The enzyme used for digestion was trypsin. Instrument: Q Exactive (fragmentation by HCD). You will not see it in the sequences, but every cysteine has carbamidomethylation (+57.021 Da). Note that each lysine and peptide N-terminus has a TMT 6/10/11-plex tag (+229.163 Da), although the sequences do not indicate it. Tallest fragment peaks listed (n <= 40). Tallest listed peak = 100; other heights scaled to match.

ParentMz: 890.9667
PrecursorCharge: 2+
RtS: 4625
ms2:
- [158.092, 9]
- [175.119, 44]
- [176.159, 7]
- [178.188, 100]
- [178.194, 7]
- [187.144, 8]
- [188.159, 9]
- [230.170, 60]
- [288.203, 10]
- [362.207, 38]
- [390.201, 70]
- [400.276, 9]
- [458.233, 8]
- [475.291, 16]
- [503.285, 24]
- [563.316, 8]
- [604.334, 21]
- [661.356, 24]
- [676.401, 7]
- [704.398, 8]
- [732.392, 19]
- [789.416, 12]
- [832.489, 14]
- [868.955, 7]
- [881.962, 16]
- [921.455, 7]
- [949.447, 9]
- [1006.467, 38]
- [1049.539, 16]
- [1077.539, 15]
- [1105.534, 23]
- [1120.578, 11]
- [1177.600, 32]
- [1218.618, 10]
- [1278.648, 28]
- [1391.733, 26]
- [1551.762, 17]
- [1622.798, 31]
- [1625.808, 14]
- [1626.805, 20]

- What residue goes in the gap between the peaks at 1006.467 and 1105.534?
  The separation is 99.067, consistent with valine (V) at residue mass 99.068.

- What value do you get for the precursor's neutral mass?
  That works out to 1779.919 Da: (m/z − 1.00728) × 2.

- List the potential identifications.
  CLTGAGCGVLSSTLR
Confidence: near certain, 99%

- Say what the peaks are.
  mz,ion
158.092,y1-NH3
175.119,y1
230.170,cleaved tag
288.203,y2
362.207,a1
390.201,b1
475.291,a2
503.285,b2
563.316,y5
604.334,b3
661.356,b4
676.401,y6
704.398,a5
732.392,b5
789.416,b6
832.489,y8
881.962,parent-H2O^2+
921.455,a7
949.447,b7
1006.467,b8
1049.539,y10
1077.539,a9
1105.534,b9
1120.578,y11
1177.600,y12
1218.618,b10
1278.648,y13
1391.733,y14

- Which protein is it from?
  Ribonuclease inhibitor (RNH1, P13489), residues 96 to 110.

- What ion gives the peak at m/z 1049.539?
  mz=1049.539; ion=y10; description=the last 10 residues (GCGVLSSTLR), charge 1+

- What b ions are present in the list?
  b1, b2, b3, b4, b5, b6, b7, b8, b9 and b10.